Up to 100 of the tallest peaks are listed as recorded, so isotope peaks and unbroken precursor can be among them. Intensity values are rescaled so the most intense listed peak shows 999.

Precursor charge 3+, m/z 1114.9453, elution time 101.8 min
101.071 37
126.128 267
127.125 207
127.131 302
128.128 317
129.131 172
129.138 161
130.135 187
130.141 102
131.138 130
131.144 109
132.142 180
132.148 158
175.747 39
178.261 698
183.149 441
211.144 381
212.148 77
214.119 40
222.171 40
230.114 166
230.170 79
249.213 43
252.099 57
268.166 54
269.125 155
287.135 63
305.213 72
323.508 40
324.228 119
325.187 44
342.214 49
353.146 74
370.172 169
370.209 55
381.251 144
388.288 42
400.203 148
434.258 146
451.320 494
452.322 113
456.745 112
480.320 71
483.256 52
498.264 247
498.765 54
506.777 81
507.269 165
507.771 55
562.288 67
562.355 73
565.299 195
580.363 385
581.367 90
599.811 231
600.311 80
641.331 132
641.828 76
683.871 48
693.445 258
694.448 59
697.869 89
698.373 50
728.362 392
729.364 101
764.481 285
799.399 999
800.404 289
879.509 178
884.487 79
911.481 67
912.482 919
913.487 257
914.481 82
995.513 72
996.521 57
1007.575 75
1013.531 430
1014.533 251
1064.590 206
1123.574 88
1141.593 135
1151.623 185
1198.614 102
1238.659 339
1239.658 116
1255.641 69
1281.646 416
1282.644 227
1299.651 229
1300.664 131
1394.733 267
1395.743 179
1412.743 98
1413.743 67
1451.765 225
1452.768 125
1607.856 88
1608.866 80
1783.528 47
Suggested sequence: [TMTpro]-EMYALTQGTIPIIGVGGVSSGQDALEK[TMTpro]
P(correct): 99%
Next best: n/a
Modified residues: a TMTpro tag on the N-terminus and a TMTpro tag on K27
Molecular formula: C135[13C]14H246N32[15N]4O47S
Matched intensity: 80%
Cleavages seen: 22 of 26
From protein: Dihydroorotate dehydrogenase (quinone), mitochondrial (Dhodh, O35435)
Protein positions: 318-344
Taxon: Mus musculus
Observed mass: 3341.814 Da
Residues whose order the peaks leave open: P11-I13, G14-V15, G17-V18
Labelled peaks:
* 451.320 = y1
* 580.363 = y2
* 693.445 = y3
* 764.481 = y4
* 879.509 = y5
* 1007.575 = y6
* 1064.590 = y7
* 1151.623 = y8
* 1238.659 = y9
* 1394.733 = y11
* 1451.765 = y12
* 1607.856 = y14
* 434.258 = b1
* 565.299 = b2
* 728.362 = b3
* 799.399 = b4
* 912.482 = b5
* 1013.531 = b6
* 1141.593 = b7
* 1198.614 = b8
* 1299.651 = b9
* 1412.743 = b10
* 562.355 = y2-H2O
* 995.513 = b6-H2O
* 1123.574 = b7-H2O
* 1281.646 = b9-H2O
* 884.487 = a5
* 183.149 = internal IP-CO
* 211.144 = internal IP
* 214.119 = internal GVG
* 230.114 = internal TQ
* 269.125 = internal TQG-H2O
* 287.135 = internal TQG
* 324.228 = internal IPI
* 381.251 = internal PIIG
* 480.320 = internal PIIGV
* 101.071 = Imm-Q
* 305.213 = tag ion
* 126.128 = reporter ion
* 127.125 = reporter ion
* 127.131 = reporter ion
* 128.128 = reporter ion
* 129.131 = reporter ion
* 129.138 = reporter ion
* 130.135 = reporter ion
* 130.141 = reporter ion
* 131.138 = reporter ion
* 131.144 = reporter ion
* 132.142 = reporter ion
* 132.148 = reporter ion
* 212.148 = internal IP+i
* 452.322 = y1+i
* 581.367 = y2+i
* 694.448 = y3+i
* 729.364 = b3+i
* 800.404 = b4+i
* 913.487 = b5+i
* 996.521 = b6-H2O+i
* 1014.533 = b6+i
* 1239.658 = y9+i
* 1282.644 = b9-H2O+i
* 1300.664 = b9+i
* 1395.743 = y11+i
* 1413.743 = b10+i
* 1452.768 = y12+i
* 1608.866 = y14+i

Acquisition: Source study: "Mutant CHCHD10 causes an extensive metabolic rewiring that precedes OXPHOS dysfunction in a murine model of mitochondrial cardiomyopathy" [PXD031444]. Sample origin: Mus musculus. The sample: material: heart. The enzyme used for digestion was trypsin. Precursors were fragmented using HCD; instrument: Orbitrap Fusion Lumos.